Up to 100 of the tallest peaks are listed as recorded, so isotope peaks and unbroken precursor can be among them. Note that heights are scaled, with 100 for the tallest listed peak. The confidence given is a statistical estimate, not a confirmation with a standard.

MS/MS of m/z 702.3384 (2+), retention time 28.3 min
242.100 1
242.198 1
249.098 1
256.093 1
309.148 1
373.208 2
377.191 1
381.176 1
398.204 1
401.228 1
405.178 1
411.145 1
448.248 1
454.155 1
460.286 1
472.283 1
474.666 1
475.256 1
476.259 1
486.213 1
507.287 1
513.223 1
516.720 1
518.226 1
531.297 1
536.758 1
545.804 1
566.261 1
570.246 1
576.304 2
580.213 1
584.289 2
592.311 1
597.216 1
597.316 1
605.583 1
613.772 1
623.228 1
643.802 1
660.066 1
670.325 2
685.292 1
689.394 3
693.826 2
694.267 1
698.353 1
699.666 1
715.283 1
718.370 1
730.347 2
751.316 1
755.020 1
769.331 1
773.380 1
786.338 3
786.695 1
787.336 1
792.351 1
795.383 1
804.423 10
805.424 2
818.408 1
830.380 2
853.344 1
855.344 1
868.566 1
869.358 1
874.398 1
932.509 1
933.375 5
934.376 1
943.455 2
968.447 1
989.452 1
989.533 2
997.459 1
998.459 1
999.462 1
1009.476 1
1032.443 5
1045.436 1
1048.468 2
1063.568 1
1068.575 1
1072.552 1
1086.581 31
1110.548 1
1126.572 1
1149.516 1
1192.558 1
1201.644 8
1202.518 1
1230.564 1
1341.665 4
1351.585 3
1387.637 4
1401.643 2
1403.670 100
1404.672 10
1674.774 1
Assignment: SDDPGKDLTSVNR - 99%
Modified residues: none; Chemical formula: C56H94N18O24; Calculated mass: 1402.6688 Da; Mass error: -4.7 ppm; Cleavages seen: 7 of 12; Protein: Spectrin beta chain, erythrocytic (SPTB, P11277); Protein positions: 1404-1416; Taxon: Homo sapiens; Observed mass: 1402.662 Da
Fragment assignments:
mz,ion
475.256,y4
576.304,y5
689.394,y6
804.423,y7
932.509,y8
989.533,y9
1086.581,y10
715.283,b7
1068.575,y10-H2O
592.311,y11-H2O²⁺
454.155,b5-H2O
693.826,p-NH3²⁺
1403.670,p
476.259,y4 13C
805.424,y7 13C
1404.672,p 13C

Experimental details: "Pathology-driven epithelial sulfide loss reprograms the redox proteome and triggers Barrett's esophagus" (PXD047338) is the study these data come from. The analysed material came from Homo sapiens. Recorded for this sample: material: esophageal biopsy. The proteins were cleaved with trypsin. Spectra from timsTOF Pro 2.